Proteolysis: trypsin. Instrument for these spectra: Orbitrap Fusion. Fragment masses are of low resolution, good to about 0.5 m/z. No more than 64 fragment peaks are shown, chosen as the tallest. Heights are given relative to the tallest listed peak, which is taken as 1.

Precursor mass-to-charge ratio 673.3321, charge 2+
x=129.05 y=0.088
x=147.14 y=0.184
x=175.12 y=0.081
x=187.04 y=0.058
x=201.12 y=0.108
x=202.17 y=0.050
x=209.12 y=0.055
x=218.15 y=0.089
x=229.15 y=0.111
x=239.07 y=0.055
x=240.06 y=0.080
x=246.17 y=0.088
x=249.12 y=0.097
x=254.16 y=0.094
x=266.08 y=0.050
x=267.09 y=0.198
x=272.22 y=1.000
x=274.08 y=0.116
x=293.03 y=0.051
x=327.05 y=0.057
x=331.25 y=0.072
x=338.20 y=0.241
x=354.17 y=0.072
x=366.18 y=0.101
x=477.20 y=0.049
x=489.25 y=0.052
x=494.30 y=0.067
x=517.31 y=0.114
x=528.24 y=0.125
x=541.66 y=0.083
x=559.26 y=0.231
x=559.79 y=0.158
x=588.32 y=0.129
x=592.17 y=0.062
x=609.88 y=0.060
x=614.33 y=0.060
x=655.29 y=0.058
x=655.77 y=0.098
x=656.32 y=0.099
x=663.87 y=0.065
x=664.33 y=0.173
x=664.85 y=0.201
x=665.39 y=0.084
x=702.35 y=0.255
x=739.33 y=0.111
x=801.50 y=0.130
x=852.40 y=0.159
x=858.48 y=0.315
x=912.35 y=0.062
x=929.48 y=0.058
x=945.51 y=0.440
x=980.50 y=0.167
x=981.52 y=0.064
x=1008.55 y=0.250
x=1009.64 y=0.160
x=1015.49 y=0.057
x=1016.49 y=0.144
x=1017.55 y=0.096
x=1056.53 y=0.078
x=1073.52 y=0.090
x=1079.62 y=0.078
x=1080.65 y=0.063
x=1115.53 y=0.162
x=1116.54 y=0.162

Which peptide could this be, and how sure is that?
EVHQLSYNEAR
Certainty: 99%

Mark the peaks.
mz,ion
338.20,a3
559.26,y9 2+
664.33,prec-H2O 2+
980.50,y8
852.40,y7
229.15,b2
739.33,y6
201.12,a2
366.18,b3
246.17,y2
175.12,y1
494.30,b4
981.52,y8 isotope
489.25,y4
477.20,b4-NH3

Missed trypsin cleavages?
Zero.

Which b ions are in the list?
b2, b3 and b4.